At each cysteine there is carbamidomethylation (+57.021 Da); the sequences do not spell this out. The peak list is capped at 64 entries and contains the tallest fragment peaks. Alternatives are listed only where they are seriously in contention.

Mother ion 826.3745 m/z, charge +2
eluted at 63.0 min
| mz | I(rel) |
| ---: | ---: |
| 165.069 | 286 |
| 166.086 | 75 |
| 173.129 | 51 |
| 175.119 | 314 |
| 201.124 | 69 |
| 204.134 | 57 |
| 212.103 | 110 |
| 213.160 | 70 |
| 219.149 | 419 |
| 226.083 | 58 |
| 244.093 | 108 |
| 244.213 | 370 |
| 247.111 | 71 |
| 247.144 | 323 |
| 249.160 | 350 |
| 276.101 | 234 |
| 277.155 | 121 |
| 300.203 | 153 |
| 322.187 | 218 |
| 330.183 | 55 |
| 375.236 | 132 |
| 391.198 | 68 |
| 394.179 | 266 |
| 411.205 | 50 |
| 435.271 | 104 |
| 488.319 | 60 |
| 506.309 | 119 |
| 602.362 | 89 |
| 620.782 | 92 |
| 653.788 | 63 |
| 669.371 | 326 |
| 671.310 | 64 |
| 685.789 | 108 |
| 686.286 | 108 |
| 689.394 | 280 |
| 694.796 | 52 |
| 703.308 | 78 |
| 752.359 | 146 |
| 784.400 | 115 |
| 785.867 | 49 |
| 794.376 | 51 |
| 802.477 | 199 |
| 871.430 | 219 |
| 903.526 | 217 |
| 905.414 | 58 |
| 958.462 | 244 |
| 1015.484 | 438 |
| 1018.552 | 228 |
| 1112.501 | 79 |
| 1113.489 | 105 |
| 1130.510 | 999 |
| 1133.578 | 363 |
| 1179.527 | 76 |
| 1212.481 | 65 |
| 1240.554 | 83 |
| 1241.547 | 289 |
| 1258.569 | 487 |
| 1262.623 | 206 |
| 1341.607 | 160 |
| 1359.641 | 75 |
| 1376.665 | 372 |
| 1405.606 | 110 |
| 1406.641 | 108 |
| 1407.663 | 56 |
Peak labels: 175.12 y1+ +R, 322.19 y2+ +F, 435.27 y3+ +I, 506.31 y4+ +A, 669.37 y5+ +Y, 784.40 y6+ +D, 871.43 y7+ +S, 958.46 y8+ +S, 1015.48 y9+ +G, 1130.51 y10+ +N[Deamidated], 1258.57 y11+ +Q, 1405.61 y12+ +M[Oxidation], 703.31 y12++, 247.14 b2+ +FV, 394.18 b3+ +M[Oxidation], 1112.50 y10-H2O+, 1113.49 y10-NH3+, 1240.55 y11-H2O+, 1241.55 y11-NH3+, 620.78 y11-H2O++, 1341.61 y12-CH4SO+, 671.31 y12-CH4SO++, 694.80 y12-NH3++, 330.18 b3-CH4SO+, 219.15 a2+, 794.38 precursor-CH4SO++, 244.09 int(QN[Deamidated]), 247.11 int(VM[Oxidation]), 276.10 int(M[Oxidation]Q)
Top candidate: FVM[Oxidation]QN[Deamidated]GSSDYAIFR
Confidence: confident
Close rivals: n/a
Modified residues: oxidation on M3 and deamidation on N5
Explained intensity: 56%
Bond coverage: 12 of 13
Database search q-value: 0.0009
Measured neutral mass: 1650.734 Da
Stretches of unproven order: F1-V2

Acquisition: Sampled organism(s): Entamoeba histolytica HM-1:IMSS. Recorded for this sample: strain: HM-1:IMSS; material: trophozoites; genotype: empty vector (pEhEx-HA mock); treatment: DSP crosslinking; medium: BIS medium; extract: anti-HA co-immunoprecipitation eluate. The protease here was trypsin. Which instrument? Orbitrap Fusion Lumos.